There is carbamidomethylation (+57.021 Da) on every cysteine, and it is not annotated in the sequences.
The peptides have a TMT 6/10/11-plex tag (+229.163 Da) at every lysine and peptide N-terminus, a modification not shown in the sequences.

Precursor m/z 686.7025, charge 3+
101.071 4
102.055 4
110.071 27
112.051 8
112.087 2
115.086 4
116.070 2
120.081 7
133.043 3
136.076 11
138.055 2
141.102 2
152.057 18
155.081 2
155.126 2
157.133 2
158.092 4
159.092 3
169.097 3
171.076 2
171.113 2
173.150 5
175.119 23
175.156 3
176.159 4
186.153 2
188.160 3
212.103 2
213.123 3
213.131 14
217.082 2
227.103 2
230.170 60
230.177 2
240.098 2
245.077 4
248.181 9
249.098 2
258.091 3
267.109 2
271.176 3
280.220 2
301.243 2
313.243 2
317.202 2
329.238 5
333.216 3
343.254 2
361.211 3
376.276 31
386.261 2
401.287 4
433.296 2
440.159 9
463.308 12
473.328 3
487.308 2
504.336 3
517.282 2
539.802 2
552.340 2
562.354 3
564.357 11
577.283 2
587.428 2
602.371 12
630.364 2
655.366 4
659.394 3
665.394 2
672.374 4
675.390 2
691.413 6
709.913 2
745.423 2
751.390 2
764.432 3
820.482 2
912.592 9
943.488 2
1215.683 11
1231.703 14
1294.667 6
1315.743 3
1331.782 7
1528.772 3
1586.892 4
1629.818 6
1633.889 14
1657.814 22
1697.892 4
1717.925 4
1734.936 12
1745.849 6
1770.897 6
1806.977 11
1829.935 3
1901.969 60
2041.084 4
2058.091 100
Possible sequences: {"MSESGKSESFELLR": 0.90}
Modified residues: only the fixed ones
Elemental formula: C83[13C]8H150N20[15N]2O29S
Theoretical neutral mass: 2057.0869 Da
Mass error: -0.6 ppm
Explained intensity: 37%
Backbone bonds with an ion: 8 of 13
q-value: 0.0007
Source protein: Regulator of microtubule dynamics protein 2 (RMDN2, Q96LZ7)
Species: Homo sapiens
Observed mass: 2057.086 Da
Residues whose order the peaks leave open: S2-E3, S4-K6, S7-E8, S9-F10
Fragment assignments:
E immonium: 102.055
R-NH3 immonium: 112.087
F immonium: 120.081
y1-NH3+: 158.092
y1+: 175.119
whole tag: 230.170
y2-NH3+: 271.176
a1+: 333.216
b1+: 361.211
y3+: 401.287
b6++: 539.802
b3+: 577.283
y6+: 764.432
b8+: 1294.667
b10+: 1528.772
a11+: 1629.818
b11+: 1657.814
y13+: 1697.892
b12+: 1770.897
parent+: 2058.091

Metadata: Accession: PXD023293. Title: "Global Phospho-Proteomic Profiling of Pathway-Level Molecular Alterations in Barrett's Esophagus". Sample species: Homo sapiens. Experimental condition: material: esophageal biopsy; multiplexed: Barrett's esophagus, paired adjacent normal and non-Barrett's control biopsies. The protease here was trypsin. Measured on Q Exactive HF-X. The peak lists were processed by MaxQuant, which moves fragments of known charge to their 1+ m/z.